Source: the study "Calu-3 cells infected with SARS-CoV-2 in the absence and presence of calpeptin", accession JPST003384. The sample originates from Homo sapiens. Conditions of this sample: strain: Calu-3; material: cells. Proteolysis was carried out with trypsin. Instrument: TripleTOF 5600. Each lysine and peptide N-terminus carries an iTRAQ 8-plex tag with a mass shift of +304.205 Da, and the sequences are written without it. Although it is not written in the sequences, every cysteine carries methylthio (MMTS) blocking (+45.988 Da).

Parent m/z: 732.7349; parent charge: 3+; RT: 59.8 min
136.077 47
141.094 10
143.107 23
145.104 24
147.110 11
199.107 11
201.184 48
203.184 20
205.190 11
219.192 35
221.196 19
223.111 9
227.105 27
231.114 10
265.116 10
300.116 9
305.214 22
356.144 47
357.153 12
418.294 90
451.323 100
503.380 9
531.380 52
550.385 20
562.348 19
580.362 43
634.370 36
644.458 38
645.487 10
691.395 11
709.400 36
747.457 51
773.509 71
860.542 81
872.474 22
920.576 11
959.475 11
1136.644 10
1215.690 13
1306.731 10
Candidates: {"LLLEFTDTSYEEK": "confident, 99%"}
Mods: only the fixed ones
Calculated mass: 2195.1823 Da
Explained intensity: 51%
Cleavages seen: 10 of 12
Protein's organism: Homo sapiens
Observed mass: 2195.183 Da
Stretches of unproven order: T6-D7, T8-S9
Ion assignments: 136.08 immonium Y, 305.21 intact tag, 418.29 b1+, 451.32 y1+, 503.38 a2+, 531.38 b2+, 562.35 y2-H2O+, 580.36 y2+, 644.46 b3+, 691.40 y3-H2O+, 709.40 y3+, 773.51 b4+, 872.47 y4+, 920.58 b5+, 1136.64 b7+, 1306.73 b9-H2O+